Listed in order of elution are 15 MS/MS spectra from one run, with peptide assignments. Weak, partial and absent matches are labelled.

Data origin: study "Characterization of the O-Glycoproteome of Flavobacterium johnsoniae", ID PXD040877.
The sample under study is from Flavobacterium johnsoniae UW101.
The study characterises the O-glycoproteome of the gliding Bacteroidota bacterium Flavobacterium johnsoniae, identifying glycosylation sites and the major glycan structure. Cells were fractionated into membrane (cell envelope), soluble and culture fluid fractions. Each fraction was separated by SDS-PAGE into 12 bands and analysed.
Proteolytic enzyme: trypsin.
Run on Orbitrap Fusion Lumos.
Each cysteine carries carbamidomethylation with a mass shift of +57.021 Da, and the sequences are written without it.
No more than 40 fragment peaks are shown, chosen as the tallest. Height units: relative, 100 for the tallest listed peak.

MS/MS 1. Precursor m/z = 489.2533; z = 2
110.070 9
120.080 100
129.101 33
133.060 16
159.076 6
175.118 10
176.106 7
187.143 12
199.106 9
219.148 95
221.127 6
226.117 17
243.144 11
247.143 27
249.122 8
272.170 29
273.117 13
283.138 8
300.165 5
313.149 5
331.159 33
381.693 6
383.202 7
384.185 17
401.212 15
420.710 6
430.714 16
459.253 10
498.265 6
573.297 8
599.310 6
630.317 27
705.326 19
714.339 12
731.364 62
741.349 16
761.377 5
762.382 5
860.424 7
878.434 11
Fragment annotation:
m/z 133.06: y1
m/z 331.16: y3
m/z 459.25: y4
m/z 573.30: y5
m/z 630.32: y6
m/z 731.36: y7
m/z 878.43: y8
m/z 247.14: b2
m/z 313.15: y3-H2O
m/z 221.13: y4-H2O++
m/z 714.34: y7-NH3
m/z 860.42: y8-H2O
m/z 430.71: y8-H2O++
m/z 219.15: a2
m/z 159.08: int(TG)
m/z 199.11: int(PT)
m/z 243.14: int(NK)
m/z 249.12: int(FT)
m/z 273.12: int(TGN)
m/z 300.17: int(GNK)
m/z 401.21: int(TGNK)
m/z 120.08: immonium F
Top candidate: VFTGNKPTN (0.99)
Error: -5.9 ppm
From protein: Glucose-6-phosphate isomerase (pgi, A5FLZ7)
Protein positions: 462-470
Precursor neutral mass: 976.492 Da
Specificity: one end was not made by the enzyme
Residues whose order the peaks leave open: P7-T8

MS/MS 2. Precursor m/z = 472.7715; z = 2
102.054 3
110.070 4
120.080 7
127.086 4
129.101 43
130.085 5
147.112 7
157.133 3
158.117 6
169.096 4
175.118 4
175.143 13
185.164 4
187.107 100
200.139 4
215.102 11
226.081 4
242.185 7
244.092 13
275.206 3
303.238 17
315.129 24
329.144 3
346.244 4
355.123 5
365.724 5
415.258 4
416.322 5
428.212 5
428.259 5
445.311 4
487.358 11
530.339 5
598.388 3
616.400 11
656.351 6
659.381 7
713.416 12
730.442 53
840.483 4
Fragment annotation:
m/z 147.11: y1
m/z 303.24: y2
m/z 416.32: y3
m/z 487.36: y4
m/z 616.40: y5
m/z 730.44: y6
m/z 365.72: y6++
m/z 415.26: y7++
m/z 215.10: b2
m/z 329.14: b3
m/z 129.10: y1-H2O
m/z 130.09: y1-NH3
m/z 598.39: y5-H2O
m/z 713.42: y6-NH3
m/z 187.11: a2
m/z 226.08: int(NE-H2O)
m/z 244.09: int(NE)
m/z 315.13: int(NEA)
m/z 428.21: int(NEAL)
m/z 102.05: immonium E
Top candidate: DVNEALK[+28.0313]K (0.75); alternatively DVNEALKK[+28.0313] (0.15)
Positional isomers that this scan does not fully resolve.
From protein: Hypothetical lipoprotein (Fjoh_1777, A5FJ14)
Protein positions: 125-132
Precursor neutral mass: 943.528 Da

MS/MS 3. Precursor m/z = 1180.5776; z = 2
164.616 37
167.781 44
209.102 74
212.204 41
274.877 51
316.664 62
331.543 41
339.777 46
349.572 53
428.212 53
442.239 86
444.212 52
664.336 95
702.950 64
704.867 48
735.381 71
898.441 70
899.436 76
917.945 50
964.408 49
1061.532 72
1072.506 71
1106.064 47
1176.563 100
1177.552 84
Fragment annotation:
m/z 442.24: y4
m/z 1061.53: y10
m/z 1176.56: y11
m/z 428.21: b5
m/z 664.34: b7
m/z 735.38: b8
m/z 898.44: b9
m/z 899.44: b9 M+1
Top candidate: AVEAGVHAYASKN[+0.9840]GQYASLSHAK (0.80)
Precursor neutral mass: 2359.141 Da

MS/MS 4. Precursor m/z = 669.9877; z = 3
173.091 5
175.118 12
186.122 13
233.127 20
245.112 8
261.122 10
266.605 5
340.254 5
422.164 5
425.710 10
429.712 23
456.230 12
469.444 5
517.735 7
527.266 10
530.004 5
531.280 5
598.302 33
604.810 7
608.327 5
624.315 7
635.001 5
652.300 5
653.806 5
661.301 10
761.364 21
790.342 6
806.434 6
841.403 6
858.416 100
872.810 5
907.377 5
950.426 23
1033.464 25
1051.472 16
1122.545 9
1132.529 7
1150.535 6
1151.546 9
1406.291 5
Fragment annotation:
m/z 175.12: y1
m/z 456.23: y4
m/z 527.27: y5
m/z 598.30: y6
m/z 761.36: y7
m/z 858.42: y8
m/z 429.71: y8++
m/z 950.43: b9
m/z 1051.47: b10
m/z 1150.54: b11
m/z 1033.46: b10-H2O
m/z 1132.53: b11-H2O
m/z 1122.55: a11
m/z 233.13: int(PY-CO)
m/z 261.12: int(PY)
Top candidate: LLAHGNNDDTVPYAAGSHR (0.90)
Error: -7.3 ppm
From protein: Esterase/lipase-like protein (Fjoh_0134, A5FNQ1)
Protein positions: 198-216
Precursor neutral mass: 2006.941 Da
Specificity: one end was not made by the enzyme
Residues whose order the peaks leave open: L1-D9, G16-H18

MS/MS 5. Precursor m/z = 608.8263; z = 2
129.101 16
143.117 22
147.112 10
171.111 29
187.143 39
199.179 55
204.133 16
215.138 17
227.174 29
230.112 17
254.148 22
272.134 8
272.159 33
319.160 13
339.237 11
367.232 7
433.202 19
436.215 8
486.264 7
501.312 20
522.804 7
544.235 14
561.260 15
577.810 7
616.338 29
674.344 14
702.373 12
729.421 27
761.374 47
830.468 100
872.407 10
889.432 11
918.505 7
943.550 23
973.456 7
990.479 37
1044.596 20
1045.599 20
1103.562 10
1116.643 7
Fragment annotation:
m/z 147.11: y1
m/z 204.13: y2
m/z 319.16: y3
m/z 433.20: y4
m/z 561.26: y5
m/z 674.34: y6
m/z 761.37: y7
m/z 889.43: y8
m/z 990.48: y9
m/z 1103.56: y10
m/z 227.17: b2
m/z 129.10: y1-H2O
m/z 544.24: y5-NH3
m/z 872.41: y8-NH3
m/z 436.22: y8-H2O++
m/z 973.46: y9-NH3
m/z 199.18: a2
Top candidate: ILTQSIQNN[+0.9840]GK (0.98)
Error: -6.5 ppm
From protein: DUF2520 domain-containing protein (Fjoh_2952, A5FFP1)
Protein positions: 241-251
Precursor neutral mass: 1215.638 Da
Residues whose order the peaks leave open: none

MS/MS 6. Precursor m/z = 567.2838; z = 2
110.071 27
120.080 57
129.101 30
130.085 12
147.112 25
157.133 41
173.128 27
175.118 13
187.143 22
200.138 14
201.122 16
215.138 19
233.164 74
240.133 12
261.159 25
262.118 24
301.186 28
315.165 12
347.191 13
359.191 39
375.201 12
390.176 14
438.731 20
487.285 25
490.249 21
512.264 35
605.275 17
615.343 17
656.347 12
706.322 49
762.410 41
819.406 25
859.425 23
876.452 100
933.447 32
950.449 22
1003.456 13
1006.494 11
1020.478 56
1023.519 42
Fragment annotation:
m/z 147.11: y1
m/z 347.19: y3
m/z 490.25: y4
m/z 605.28: y5
m/z 706.32: y6
m/z 819.41: y7
m/z 933.45: y8
m/z 1020.48: y9
m/z 201.12: b2
m/z 315.17: b3
m/z 129.10: y1-H2O
m/z 130.09: y1-NH3
m/z 1003.46: y9-NH3
m/z 512.26: b5-NH3
m/z 173.13: a2
Top candidate: ISNLTDE[+14.0157]AEK (0.85)
Error: -7.2 ppm
From protein: Acyl-(Acyl-carrier-protein) desaturase (Fjoh_0968, A5FLC3)
Protein positions: 285-294
Precursor neutral mass: 1132.553 Da
Residues whose order the peaks leave open: A8-E9

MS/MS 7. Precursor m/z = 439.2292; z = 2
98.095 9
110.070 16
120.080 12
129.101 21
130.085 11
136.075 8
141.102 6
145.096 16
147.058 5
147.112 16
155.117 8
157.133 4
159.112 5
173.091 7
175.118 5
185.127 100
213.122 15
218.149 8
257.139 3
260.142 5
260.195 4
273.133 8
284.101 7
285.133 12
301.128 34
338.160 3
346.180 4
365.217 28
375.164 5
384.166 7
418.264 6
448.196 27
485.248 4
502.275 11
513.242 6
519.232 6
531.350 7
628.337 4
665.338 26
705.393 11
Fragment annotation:
m/z 147.11: y1
m/z 218.15: y2
m/z 365.22: y3
m/z 502.28: y4
m/z 665.34: y5
m/z 213.12: b2
m/z 513.24: b4
m/z 129.10: y1-H2O
m/z 130.09: y1-NH3
m/z 485.25: y4-NH3
m/z 185.13: a2
m/z 257.14: int(HF-CO)
m/z 273.13: int(YH-CO)
m/z 285.13: int(HF)
m/z 301.13: int(YH)
m/z 448.20: int(YHF)
m/z 519.23: int(YHFA)
m/z 110.07: immonium H
m/z 120.08: immonium F
m/z 136.08: immonium Y
Top candidate: [+26.0157]-SVYHFAK (0.85)
Error: -6.3 ppm
From protein: Tetracyclin repressor-like C-terminal domain-containing protein (Fjoh_0063, A5FNW4)
Protein positions: 30-36
Precursor neutral mass: 876.444 Da
Residues whose order the peaks leave open: S1-V2

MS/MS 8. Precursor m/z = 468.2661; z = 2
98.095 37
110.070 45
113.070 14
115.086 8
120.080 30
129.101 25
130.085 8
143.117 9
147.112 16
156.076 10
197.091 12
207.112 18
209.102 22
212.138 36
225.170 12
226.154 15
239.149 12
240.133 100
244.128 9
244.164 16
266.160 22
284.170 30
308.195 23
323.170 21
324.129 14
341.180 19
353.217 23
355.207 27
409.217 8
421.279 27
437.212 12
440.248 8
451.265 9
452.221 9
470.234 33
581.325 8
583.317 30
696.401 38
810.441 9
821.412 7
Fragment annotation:
m/z 147.11: y1
m/z 284.17: y2
m/z 355.21: y3
m/z 470.23: y4
m/z 583.32: y5
m/z 696.40: y6
m/z 810.44: y7
m/z 240.13: b2
m/z 353.22: b3
m/z 581.33: b5
m/z 129.10: y1-H2O
m/z 130.09: y1-NH3
m/z 266.16: y2-H2O
m/z 452.22: y4-H2O
m/z 98.10: a1
m/z 212.14: a2
m/z 209.10: int(AH)
m/z 324.13: int(DAH)
m/z 437.21: int(IDAH)
m/z 110.07: immonium H
Top candidate: [+26.0157]-VNLIDAHK (0.90)
Error: -6.4 ppm
From protein: ABC transporter related (Fjoh_0450, A5FMT5)
Protein positions: 125-132
Precursor neutral mass: 934.518 Da
Residues whose order the peaks leave open: none

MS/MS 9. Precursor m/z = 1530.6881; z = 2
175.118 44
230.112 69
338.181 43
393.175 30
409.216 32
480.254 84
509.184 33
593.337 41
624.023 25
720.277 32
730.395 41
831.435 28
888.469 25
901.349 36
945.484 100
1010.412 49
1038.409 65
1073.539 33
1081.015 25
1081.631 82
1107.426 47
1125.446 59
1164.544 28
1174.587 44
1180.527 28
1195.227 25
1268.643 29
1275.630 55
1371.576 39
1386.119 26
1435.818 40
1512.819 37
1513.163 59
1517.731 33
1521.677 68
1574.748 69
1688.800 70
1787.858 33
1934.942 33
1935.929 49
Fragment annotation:
m/z 175.12: y1
m/z 338.18: y2
m/z 409.22: y3
m/z 480.25: y4
m/z 593.34: y5
m/z 730.40: y6
m/z 831.44: y7
m/z 888.47: y8
m/z 945.48: y9
m/z 1073.54: y10
m/z 1174.59: y11
m/z 1275.63: y12
m/z 1517.73: y14
m/z 1574.75: y15
m/z 1688.80: y16
m/z 1787.86: y17
m/z 1934.94: y18
m/z 230.11: b2
m/z 393.18: b3
m/z 901.35: b7
m/z 1038.41: b8
m/z 1125.45: b9
m/z 1371.58: b11
m/z 720.28: b6-H2O
m/z 1107.43: b9-H2O
m/z 1010.41: a8
m/z 1521.68: parent-NH3++
m/z 509.18: int(YSEE)
m/z 1935.93: y18 M+1
Top candidate: TQYSEEYHSFVNGQNTTQGGTHLAAYR selected as M+1 (0.99)
From protein: DNA topoisomerase (ATP-hydrolyzing) (Fjoh_2473, A5FH12)
Protein positions: 246-272
Precursor neutral mass: 3059.362 Da (M+1 peak)
Residues whose order the peaks leave open: T1-Q2, S4-Y7, Q14-N15

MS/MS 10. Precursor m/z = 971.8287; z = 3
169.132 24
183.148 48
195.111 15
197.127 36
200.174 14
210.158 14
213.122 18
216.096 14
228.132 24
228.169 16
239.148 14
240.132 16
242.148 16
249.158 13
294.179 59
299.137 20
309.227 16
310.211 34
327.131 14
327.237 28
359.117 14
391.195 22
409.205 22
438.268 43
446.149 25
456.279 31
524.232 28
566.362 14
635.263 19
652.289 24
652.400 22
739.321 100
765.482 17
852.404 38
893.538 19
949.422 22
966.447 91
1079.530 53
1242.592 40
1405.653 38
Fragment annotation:
m/z 294.18: y2
m/z 409.21: y3
m/z 524.23: y4
m/z 652.29: y5
m/z 739.32: y6
m/z 852.40: y7
m/z 966.45: y8
m/z 1079.53: y9
m/z 1242.59: y10
m/z 1405.65: y11
m/z 228.17: b2
m/z 327.24: b3
m/z 456.28: b4
m/z 652.40: b6
m/z 765.48: b7
m/z 893.54: b8
m/z 391.20: y3-H2O
m/z 635.26: y5-NH3
m/z 949.42: y8-NH3
m/z 210.16: b2-H2O
m/z 309.23: b3-H2O
m/z 310.21: b3-NH3
m/z 438.27: b4-H2O
m/z 200.17: a2
m/z 169.13: int(PV-CO)
m/z 197.13: int(PV)
m/z 216.10: int(SQ)
m/z 228.13: int(IN)
m/z 242.15: int(LQ)
m/z 299.14: int(YY-CO)
m/z 327.13: int(YY)
m/z 359.12: int(QDD)
m/z 446.15: int(SQDD)
m/z 566.36: int(PVLQK)
Top candidate: KVVEPVLQKN[+0.9840]GDSIYYINLSQDDFK (0.90)
Error: -5.7 ppm
From protein: Phosphoribosylformylglycinamidine synthase (purL, A5FAQ1)
Protein positions: 755-779
Precursor neutral mass: 2912.464 Da
Residues whose order the peaks leave open: K1-V2, P5-V6, K9-I14, F24-K25

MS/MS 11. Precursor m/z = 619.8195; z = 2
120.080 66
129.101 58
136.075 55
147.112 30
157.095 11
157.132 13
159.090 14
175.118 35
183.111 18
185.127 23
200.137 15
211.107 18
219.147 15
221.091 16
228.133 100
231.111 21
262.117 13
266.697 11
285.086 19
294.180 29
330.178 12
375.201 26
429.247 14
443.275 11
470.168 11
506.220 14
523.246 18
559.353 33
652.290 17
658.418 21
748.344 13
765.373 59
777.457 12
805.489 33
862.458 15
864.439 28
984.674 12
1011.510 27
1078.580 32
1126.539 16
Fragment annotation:
m/z 147.11: y1
m/z 294.18: y2
m/z 523.25: y4
m/z 652.29: y5
m/z 765.37: y6
m/z 864.44: y7
m/z 1011.51: y8
m/z 228.13: b2
m/z 375.20: b3
m/z 129.10: y1-H2O
m/z 506.22: y4-NH3
m/z 748.34: y6-NH3
m/z 211.11: b2-NH3
m/z 200.14: a2
m/z 262.12: int(NF)
m/z 120.08: immonium F
Top candidate: LNFVLENN[+0.9840]FK (0.70); alternatively LNFVLEN[+0.9840]NFK (0.25)
Positional isomers that this scan does not fully resolve.
From protein: Asparagine--tRNA ligase (asnC, A5FME6)
Protein positions: 306-315
Precursor neutral mass: 1237.624 Da

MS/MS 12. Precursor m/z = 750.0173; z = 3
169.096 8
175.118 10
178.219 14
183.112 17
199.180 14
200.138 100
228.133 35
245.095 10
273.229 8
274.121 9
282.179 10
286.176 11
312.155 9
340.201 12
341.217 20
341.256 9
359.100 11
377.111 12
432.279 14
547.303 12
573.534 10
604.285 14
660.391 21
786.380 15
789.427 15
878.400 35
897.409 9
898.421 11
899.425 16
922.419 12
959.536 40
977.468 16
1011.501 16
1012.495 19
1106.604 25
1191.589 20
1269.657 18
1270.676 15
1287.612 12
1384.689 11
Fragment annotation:
m/z 432.28: y3
m/z 547.30: y4
m/z 660.39: y5
m/z 789.43: y6
m/z 959.54: y8
m/z 1106.60: y9
m/z 1269.66: y10
m/z 1384.69: y11
m/z 228.13: b2
m/z 341.22: b3
m/z 200.14: a2
m/z 274.12: int(IC)
m/z 286.18: int(K[+28.0313]E)
m/z 359.10: int(CTD-H2O)
m/z 377.11: int(CTD)
Top candidate: NLICTDM[+15.9949]DYFGIEIDK[+28.0313]EK (0.45); alternatively NLICTDM[+15.9949]DYFGIEIDKEK[+28.0313] (0.35)
Positional isomers that this scan does not fully resolve.
Precursor neutral mass: 2247.030 Da

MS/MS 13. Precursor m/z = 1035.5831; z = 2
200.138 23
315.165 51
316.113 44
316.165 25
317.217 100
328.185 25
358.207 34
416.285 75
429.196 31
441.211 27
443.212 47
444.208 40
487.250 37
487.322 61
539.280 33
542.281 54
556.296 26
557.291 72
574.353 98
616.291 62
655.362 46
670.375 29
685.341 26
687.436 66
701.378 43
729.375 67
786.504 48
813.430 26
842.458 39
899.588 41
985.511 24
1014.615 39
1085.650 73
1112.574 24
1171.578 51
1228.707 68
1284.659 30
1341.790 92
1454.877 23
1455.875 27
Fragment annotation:
m/z 317.22: y3
m/z 416.29: y4
m/z 487.32: y5
m/z 574.35: y6
m/z 687.44: y7
m/z 786.50: y8
m/z 899.59: y9
m/z 1014.62: y10
m/z 1085.65: y11
m/z 1228.71: y12
m/z 1341.79: y13
m/z 1454.88: y14
m/z 358.21: b4
m/z 487.25: b5
m/z 616.29: b6
m/z 729.38: b7
m/z 842.46: b8
m/z 985.51: b9
m/z 1171.58: b11
m/z 1284.66: b12
m/z 701.38: a7
m/z 200.14: int(AK)
m/z 315.17: int(KGE)
m/z 316.11: int(GEE)
m/z 328.19: int(LE[+14.0157]A)
m/z 429.20: int(GEEI)
m/z 443.21: int(LE[+14.0157]AD)
m/z 444.21: int(KGEE)
m/z 1455.88: y14 M+1
Top candidate: TAKGEEILE[+14.0157]ADIVLSAVGIK (0.90)
Error: -5.0 ppm
From protein: Dihydrolipoyl dehydrogenase (Fjoh_4676, A5FAU2)
Protein positions: 251-270
Precursor neutral mass: 2069.152 Da
Residues whose order the peaks leave open: T1-G4, G18-K20

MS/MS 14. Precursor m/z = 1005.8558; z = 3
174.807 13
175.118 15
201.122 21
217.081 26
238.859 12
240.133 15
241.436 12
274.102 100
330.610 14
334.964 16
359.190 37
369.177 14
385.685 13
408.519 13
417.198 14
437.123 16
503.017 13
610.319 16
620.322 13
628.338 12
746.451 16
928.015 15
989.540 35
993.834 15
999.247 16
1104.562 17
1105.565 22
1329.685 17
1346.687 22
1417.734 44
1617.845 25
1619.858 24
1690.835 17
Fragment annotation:
m/z 175.12: y1
m/z 746.45: y6
m/z 989.54: y8
m/z 1104.56: y9
m/z 1346.69: y11
m/z 1417.73: y12
m/z 1617.85: y14
m/z 217.08: b2
m/z 274.10: b3
m/z 369.18: b4-H2O
m/z 201.12: int(SL)
m/z 1105.57: y9 M+1
Top candidate: SEGLIGSLEDIGNISIANKN[+0.9840]NETPLFIR (0.85)
Error: -3.5 ppm
From protein: Heavy metal efflux pump, CzcA family (Fjoh_4462, A5FBE9)
Protein positions: 237-264
Precursor neutral mass: 3014.546 Da
Residues whose order the peaks leave open: S1-E2, L4-I14, S15-I16, N18-K19, N21-E22, T23-I27

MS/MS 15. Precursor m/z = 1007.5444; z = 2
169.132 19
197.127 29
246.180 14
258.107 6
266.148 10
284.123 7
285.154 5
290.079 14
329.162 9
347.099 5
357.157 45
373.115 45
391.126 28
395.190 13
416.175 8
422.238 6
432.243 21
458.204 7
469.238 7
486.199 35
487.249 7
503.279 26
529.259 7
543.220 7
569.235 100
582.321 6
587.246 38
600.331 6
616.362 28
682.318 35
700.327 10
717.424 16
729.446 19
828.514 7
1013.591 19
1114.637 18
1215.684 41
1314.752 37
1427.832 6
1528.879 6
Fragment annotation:
m/z 246.18: y2
m/z 432.24: y4
m/z 503.28: y5
m/z 616.36: y6
m/z 729.45: y7
m/z 828.51: y8
m/z 1013.59: y10
m/z 1114.64: y11
m/z 1215.68: y12
m/z 1314.75: y13
m/z 1427.83: y14
m/z 1528.88: y15
m/z 197.13: b2
m/z 357.16: b3
m/z 486.20: b4
m/z 587.25: b5
m/z 700.33: b6
m/z 569.24: b5-H2O
m/z 682.32: b6-H2O
m/z 169.13: a2
m/z 329.16: a3
m/z 458.20: a4
m/z 258.11: int(AGE)
m/z 285.15: int(GQV)
m/z 290.08: int(CE)
m/z 373.12: int(CET-H2O)
m/z 391.13: int(CET)
Top candidate: [+26.0157]-VACETLVTTGQVILAGEVK (0.90)
Error: -3.7 ppm
From protein: S-adenosylmethionine synthase (metK, A5FJU1)
Protein positions: 39-57
Precursor neutral mass: 2013.074 Da
Residues whose order the peaks leave open: V1-A2, G10-Q11, G16-E17, V18-K19